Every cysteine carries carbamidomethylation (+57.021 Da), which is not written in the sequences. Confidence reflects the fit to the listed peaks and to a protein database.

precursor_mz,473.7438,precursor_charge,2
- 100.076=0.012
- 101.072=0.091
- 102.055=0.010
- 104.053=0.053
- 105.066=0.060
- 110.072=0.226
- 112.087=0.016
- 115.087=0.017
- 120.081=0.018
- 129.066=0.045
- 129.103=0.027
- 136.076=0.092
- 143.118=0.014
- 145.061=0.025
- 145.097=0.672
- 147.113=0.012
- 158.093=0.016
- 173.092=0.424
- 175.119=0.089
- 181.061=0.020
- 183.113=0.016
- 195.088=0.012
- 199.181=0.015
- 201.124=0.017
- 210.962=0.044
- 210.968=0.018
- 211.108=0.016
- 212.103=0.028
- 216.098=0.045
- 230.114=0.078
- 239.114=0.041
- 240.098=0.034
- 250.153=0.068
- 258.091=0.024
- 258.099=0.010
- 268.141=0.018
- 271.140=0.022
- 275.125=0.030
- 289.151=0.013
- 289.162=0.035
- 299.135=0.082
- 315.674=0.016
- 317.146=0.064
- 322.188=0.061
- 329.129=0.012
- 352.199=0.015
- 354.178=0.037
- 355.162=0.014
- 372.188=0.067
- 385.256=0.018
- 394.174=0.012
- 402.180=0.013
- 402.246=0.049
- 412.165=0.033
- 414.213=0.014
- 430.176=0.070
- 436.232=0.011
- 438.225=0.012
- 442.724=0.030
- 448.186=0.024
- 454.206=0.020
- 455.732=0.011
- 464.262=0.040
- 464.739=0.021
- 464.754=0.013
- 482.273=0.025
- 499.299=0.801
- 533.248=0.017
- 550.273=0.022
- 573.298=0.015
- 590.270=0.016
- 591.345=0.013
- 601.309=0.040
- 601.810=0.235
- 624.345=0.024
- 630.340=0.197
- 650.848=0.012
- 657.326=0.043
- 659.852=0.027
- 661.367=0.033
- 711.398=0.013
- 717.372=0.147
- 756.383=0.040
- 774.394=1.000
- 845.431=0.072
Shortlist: {"TAGSMPLGGR": "near certain, 99%"}
PTMs: none; Chemical formula: C38H67N13O13S; Explained intensity: 71%; Protein match: IQ domain-containing protein E (IQCE, Q6IPM2); Position in protein: 62-71; Taxon: Homo sapiens; Residues whose order the peaks leave open: none
Ion assignments: internal AG-CO = 101.072, imm. M = 104.053, imm. R-NH3 = 112.087, internal AG = 129.066, internal GS = 145.061, a2 = 145.097, y1-NH3 = 158.093, b2 = 173.092, y1 = 175.119, b3-H2O = 212.103, internal AGS = 216.098, b3 = 230.114, y5++ = 250.153, a4 = 289.151, y3 = 289.162, b4-H2O = 299.135, y6++ = 315.674, b4 = 317.146, y4 = 402.246, y9-H2O++ = 414.213, b5-H2O = 430.176, b5 = 448.186, precursor-H2O++ = 464.739, y5-NH3 = 482.273, y5 = 499.299, y6 = 630.340, y7 = 717.372, y8-H2O = 756.383, y8 = 774.394, y9 = 845.431

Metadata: The analysed material came from Homo sapiens. Protease used: trypsin. The peptide ions were fragmented by HCD.